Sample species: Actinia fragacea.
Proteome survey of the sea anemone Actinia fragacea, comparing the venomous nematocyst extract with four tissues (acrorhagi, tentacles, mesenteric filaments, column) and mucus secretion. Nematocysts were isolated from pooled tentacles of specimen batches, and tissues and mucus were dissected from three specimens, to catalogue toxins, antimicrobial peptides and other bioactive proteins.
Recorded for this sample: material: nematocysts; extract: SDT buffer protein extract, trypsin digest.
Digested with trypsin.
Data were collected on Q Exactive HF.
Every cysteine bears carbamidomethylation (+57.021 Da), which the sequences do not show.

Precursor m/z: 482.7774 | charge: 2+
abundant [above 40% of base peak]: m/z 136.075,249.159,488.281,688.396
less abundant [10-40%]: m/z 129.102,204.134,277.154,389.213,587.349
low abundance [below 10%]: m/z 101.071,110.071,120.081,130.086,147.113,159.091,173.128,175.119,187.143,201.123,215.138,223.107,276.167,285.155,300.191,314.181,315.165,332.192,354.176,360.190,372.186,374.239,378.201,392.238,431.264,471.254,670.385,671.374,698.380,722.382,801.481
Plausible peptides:
1. YITVVGQGK	0.99
Mods: none
Formula: C44H73N11O13
Theoretical neutral mass: 963.5389 Da
Matched intensity: 94%
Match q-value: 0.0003
Stretches of unproven order: none
Fragment matches: imm. Q (101.071); y1-H2O (129.102); y1-NH3 (130.086); imm. Y (136.075); y1 (147.113); int. TV-CO (173.128); int. IT-CO (187.143); int. TV (201.123); y2 (204.134); int. IT (215.138); a2 (249.159); b2 (277.154); int. VGQ (285.155); int. TVV (300.191); y3-H2O (314.181); y3-NH3 (315.165); y3 (332.192); b3-H2O (360.190); y4-NH3 (372.186); b3 (378.201); y4 (389.213); y8-H2O++ (392.238); y5-NH3 (471.254); y5 (488.281); y6 (587.349); y7-H2O (670.385); y7-NH3 (671.374); y7 (688.396); y8 (801.481)